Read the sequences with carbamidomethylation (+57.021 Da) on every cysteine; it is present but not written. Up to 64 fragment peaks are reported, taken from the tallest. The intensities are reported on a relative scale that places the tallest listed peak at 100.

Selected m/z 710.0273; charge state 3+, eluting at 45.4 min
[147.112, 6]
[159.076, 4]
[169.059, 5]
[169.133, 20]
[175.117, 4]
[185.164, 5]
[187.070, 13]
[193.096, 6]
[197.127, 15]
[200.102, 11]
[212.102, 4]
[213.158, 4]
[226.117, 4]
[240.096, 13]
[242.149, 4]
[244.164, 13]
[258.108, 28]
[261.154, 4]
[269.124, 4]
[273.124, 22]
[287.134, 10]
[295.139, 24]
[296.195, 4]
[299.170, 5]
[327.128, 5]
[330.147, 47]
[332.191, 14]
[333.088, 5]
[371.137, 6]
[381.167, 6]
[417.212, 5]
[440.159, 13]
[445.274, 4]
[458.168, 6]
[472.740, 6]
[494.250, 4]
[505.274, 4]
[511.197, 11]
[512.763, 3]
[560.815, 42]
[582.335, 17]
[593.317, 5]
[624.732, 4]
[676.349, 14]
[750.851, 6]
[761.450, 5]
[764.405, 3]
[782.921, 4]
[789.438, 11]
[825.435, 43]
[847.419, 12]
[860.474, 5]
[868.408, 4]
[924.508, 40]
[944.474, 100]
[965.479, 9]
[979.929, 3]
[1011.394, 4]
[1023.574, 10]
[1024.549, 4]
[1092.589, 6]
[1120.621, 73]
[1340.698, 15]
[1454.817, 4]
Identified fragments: 147.112 (y1 +K), 261.154 (y2 +N), 332.191 (y3 +A), 445.274 (y4 +I), 582.335 (y5 +H), 825.435 (y7 +GW), 924.508 (y8 +V), 1023.574 (y9 +V), 1120.621 (y10 +P), 560.815 (y10(2+)), 1340.698 (y12 +GY), 187.070 (b2 +EG), 258.108 (b3 +A), 782.921 (y14-17(2+)), 169.059 (b2-18), 240.096 (b3-18), 371.137 (b4-18), 458.168 (b5-18), 159.076 (a2), 169.133 (internal PV-28), 197.127 (internal PV), 200.102 (internal AQ), 242.149 (internal QL), 269.124 (internal SAQ-18), 287.134 (internal SAQ), 296.195 (internal PVV), 299.170 (internal QLG), 381.167 (internal GWH), 417.212 (internal GYPV), 494.250 (internal GWHI), 676.349 (internal PVVGWH)
Candidates, best first:
#1 EGAMSAQLGYPVVGWHIANK: very high
Mods: none | Formula: C96H146N26O27S | Theoretical neutral mass: 2127.0571 Da | Backbone bonds with an ion: 12 of 19 | Protein match: Dystroglycan 1 (DAG1, Q14118) | Species: Homo sapiens | Measured neutral mass: 2127.060 Da | Order not shown by the fragments: E1-G2, M4-L8, G9-Y10, G14-W15

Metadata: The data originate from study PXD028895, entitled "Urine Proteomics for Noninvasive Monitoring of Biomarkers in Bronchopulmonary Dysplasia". organism=Homo sapiens. The sample: material: urine; time: within 72 hours of birth; extract: MStern Blotting tryptic digest. Protein digestion was performed with trypsin. Fragmentation by HCD; spectra measured on Q Exactive.